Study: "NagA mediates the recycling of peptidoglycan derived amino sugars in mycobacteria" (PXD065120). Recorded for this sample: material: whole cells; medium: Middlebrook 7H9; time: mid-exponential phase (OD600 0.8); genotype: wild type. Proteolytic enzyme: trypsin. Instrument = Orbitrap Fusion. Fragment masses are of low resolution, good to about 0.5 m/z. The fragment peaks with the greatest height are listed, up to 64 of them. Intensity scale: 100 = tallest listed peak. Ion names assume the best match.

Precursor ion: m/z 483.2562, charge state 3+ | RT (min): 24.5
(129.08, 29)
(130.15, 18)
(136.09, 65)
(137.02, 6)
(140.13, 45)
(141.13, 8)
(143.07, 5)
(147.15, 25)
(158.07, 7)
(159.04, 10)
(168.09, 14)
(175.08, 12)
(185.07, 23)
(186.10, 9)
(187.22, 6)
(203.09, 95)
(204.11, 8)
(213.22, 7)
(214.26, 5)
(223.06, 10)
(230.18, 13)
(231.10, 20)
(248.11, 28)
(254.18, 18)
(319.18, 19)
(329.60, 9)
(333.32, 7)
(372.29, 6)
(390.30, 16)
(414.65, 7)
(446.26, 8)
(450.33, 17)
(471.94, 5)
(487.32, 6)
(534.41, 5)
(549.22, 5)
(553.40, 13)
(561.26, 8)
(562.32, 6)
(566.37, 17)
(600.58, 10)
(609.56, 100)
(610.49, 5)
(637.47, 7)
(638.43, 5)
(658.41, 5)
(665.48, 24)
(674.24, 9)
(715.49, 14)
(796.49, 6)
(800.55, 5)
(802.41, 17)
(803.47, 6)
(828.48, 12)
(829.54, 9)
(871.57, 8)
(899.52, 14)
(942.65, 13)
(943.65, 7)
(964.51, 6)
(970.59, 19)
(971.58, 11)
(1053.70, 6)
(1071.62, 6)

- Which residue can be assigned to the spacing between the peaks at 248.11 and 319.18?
  The gap is 71.07, which matches alanine (A), residue mass 71.04.

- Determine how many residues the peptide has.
  Residue count: 13.

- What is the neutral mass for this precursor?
  Result 1446.747 Da; calc: (m/z − 1.00728) × 3.

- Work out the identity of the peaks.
  y1 +K (147.15) | y2 +T (248.11) | y3 +A (319.18) | y4 +A (390.30) | y5 +Y (553.40) | y9 (964.51) | y10(2+) +R (561.26) | y11(2+) +P (609.56) | y12(2+) +E (674.24) | b2 +TE (231.10) | b7 (796.49) | y1-18 (129.08) | y2-18 (230.18) | y4-18 (372.29) | a2 (203.09) | y11-18(2+) or b11(2+) (600.58) | Y immonium (136.09)

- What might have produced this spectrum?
  1. TEPRPTNVYAATK, probability 0.99